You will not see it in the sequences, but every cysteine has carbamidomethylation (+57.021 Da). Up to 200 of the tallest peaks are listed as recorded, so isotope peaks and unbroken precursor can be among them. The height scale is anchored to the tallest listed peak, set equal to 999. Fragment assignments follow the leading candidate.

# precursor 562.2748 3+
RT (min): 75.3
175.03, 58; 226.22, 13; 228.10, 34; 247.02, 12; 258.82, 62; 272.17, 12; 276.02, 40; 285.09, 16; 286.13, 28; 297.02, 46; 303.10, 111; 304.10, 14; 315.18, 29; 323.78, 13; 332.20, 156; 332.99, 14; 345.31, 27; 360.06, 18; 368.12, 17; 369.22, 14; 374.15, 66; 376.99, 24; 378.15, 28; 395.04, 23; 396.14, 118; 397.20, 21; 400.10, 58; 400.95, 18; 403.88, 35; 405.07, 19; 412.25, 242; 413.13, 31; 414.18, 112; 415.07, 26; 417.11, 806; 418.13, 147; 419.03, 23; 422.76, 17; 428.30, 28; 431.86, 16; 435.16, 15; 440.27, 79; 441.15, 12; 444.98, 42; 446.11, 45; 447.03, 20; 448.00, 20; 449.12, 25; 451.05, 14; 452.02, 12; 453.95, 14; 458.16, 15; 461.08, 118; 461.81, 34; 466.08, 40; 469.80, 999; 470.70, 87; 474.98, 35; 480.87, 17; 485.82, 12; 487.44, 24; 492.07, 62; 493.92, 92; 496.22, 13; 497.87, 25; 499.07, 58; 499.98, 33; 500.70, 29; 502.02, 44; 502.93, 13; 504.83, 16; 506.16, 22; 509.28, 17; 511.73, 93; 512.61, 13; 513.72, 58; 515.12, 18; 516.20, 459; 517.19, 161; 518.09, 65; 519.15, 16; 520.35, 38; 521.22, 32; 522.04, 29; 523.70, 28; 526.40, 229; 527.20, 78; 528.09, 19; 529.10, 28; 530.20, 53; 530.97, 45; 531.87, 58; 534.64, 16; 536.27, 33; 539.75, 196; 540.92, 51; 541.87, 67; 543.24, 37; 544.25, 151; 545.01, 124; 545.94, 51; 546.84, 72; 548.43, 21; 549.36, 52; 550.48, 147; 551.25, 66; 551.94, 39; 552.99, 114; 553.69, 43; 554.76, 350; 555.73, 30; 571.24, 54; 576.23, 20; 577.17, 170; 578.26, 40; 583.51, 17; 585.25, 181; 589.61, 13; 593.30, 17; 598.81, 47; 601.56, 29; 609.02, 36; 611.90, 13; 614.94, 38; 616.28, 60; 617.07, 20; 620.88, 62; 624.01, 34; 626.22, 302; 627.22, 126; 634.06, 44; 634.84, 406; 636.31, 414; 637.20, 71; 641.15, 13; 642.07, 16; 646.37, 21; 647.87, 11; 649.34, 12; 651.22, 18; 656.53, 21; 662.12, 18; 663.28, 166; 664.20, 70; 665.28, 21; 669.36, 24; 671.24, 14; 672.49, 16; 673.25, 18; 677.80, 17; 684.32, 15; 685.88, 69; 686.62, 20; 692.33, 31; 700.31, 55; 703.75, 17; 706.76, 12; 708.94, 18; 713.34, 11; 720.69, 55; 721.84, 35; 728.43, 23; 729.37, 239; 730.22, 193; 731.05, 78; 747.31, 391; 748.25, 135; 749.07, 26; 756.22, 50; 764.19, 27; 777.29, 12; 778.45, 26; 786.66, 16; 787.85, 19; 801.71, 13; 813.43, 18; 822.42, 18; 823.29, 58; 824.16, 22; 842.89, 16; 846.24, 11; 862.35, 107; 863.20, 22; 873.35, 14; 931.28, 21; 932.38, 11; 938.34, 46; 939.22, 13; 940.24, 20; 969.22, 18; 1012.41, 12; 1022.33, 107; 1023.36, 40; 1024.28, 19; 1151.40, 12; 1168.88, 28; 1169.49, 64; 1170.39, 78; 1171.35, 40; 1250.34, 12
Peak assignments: 175.03 y1, 303.10 y2, 417.11 y3, 516.20 y4, 663.28 y5, 332.20 y5^2+, 823.29 y6, 412.25 y6^2+, 938.34 y7, 469.80 y7^2+, 526.40 y8^2+, 554.76 y9^2+, 636.31 y10^2+, 729.37 y12^2+, 228.10 b2, 315.18 b3, 414.18 b4, 577.17 b5, 747.31 b7, 862.35 b8, 1022.33 b9, 511.73 b9^2+, 1169.49 b10, 585.25 b10^2+, 634.84 b11^2+, 396.14 b4-H2O, 616.28 b6-H2O, 626.22 b11-H2O^2+, 461.08 y7-NH3^2+ or y7-H2O^2+, 415.07 b4 isotope, 418.13 y3 isotope, 517.19 y4 isotope, 578.26 b5 isotope, 664.20 y5 isotope, 748.25 b7 isotope, 824.16 y6 isotope, 863.20 b8 isotope, 939.22 y7 isotope, 1023.36 b9 isotope
Assignment: INSVYGIDCFVNQR
Match confidence: secure, 99%
Chemical formula: C73H113N21O23S
Matched intensity: 56%
Bonds covered: 12 of 13
Order taken from the database: I1-N2

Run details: The specimen is from Pieris rapae rapae. The sample: health: wild-caught adult male. Enzymatic digestion was performed using trypsin. Spectra were recorded on Orbitrap Fusion Lumos using CID fragmentation. Fragments were measured at unit resolution, so match them within 0.5 m/z.